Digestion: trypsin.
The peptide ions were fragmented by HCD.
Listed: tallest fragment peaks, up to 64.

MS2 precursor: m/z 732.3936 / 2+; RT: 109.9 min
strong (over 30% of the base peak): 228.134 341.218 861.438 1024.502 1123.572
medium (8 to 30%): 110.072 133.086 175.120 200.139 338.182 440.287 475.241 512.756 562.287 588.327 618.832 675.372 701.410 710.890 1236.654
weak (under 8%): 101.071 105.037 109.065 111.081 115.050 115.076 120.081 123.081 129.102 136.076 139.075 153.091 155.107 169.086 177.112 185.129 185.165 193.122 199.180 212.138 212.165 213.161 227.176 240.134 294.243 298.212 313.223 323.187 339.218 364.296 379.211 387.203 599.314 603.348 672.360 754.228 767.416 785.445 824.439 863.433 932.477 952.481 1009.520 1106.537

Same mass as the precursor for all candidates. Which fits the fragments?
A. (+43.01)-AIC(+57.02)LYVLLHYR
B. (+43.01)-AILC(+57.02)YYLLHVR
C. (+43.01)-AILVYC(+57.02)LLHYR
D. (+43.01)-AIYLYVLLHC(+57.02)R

Candidate C.

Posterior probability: 0.99
Fragment matches: {"y1+": 175.120, "y2+": 338.182, "y3+": 475.241, "y4+": 588.327, "y5+": 701.410, "y6+": 861.438, "y7+": 1024.502, "y7++": 512.756, "y8+": 1123.572, "y8++": 562.287, "y9+": 1236.654, "y9++": 618.832, "y10++": 675.372, "b1+": 115.050, "b2+": 228.134, "b3+": 341.218, "b4+": 440.287, "b5+": 603.348, "y8-NH3+": 1106.537, "a2+": 200.139, "a3+": 313.223, "internal LV-CO": 185.165, "internal IL-CO": 199.180, "internal LV": 213.161, "internal IL": 227.176, "internal C(+57.02)LL": 387.203, "imm. H": 110.072, "imm. Y": 136.076}